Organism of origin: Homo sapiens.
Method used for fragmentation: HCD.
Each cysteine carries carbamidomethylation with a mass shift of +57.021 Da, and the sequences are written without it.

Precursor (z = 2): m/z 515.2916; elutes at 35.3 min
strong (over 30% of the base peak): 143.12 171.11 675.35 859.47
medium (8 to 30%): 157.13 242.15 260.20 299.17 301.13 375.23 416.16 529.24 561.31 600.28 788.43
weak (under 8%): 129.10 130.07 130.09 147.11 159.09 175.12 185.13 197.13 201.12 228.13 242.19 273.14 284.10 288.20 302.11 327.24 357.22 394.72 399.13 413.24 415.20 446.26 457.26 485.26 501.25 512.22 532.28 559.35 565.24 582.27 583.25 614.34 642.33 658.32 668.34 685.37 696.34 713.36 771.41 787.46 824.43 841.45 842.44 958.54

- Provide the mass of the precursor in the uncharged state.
  1028.569 Da = 2 × (m/z − 1.00728).

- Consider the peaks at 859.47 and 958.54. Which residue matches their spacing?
  The gap amounts to 99.07; the matching residue is valine (V) at residue mass 99.07.

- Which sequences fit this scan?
  AVALNWDIK, 0.99

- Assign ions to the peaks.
  129.10 = y1-H2O; 130.09 = y1-NH3; 143.12 = a2; 147.11 = y1; 157.13 = int. AL-CO; 159.09 = immonium W; 171.11 = b2; 185.13 = int. AL; 228.13 = int. LN; 242.15 = b3; 242.19 = y2-H2O; 260.20 = y2; 273.14 = int. NW-CO; 299.17 = int. ALN; 301.13 = int. NW; 357.22 = y3-H2O; 375.23 = y3; 394.72 = y6^2+; 415.20 = int. WDI; 416.16 = int. NWD; 485.26 = int. ALNW; 529.24 = int. LNWD; 561.31 = y4; 658.32 = y5-NH3; 675.35 = y5; 771.41 = y6-NH3; 788.43 = y6; 841.45 = y7-H2O; 842.44 = y7-NH3; 859.47 = y7; 958.54 = y8

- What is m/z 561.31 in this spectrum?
  Identity of m/z 561.31: y4 - the last 4 residues (WDIK), charge 1+.